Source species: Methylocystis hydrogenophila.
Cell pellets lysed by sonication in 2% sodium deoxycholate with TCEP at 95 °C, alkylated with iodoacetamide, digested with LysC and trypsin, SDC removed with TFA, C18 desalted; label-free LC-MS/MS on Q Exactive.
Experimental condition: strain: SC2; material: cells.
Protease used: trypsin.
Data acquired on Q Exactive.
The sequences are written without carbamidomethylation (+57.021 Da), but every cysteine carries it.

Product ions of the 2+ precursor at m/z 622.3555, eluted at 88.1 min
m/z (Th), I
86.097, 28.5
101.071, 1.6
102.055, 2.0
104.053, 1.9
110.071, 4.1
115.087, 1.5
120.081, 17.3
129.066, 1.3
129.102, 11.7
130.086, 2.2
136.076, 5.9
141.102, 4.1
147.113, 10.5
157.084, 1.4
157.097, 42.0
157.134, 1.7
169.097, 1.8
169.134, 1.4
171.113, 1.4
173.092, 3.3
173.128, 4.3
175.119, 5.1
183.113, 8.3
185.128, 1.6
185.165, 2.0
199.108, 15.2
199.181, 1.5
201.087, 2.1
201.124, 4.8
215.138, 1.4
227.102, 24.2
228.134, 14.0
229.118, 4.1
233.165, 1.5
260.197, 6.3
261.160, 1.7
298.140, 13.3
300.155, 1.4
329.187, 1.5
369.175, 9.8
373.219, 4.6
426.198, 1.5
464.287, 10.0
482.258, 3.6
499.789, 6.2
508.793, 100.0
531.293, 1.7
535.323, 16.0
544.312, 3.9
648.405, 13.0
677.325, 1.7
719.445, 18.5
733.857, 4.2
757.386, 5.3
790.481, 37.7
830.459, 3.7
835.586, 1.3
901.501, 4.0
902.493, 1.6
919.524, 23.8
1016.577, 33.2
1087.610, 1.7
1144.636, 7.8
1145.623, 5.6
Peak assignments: nothing assigned
Best hit: unknown
Measured neutral mass: 1242.696 Da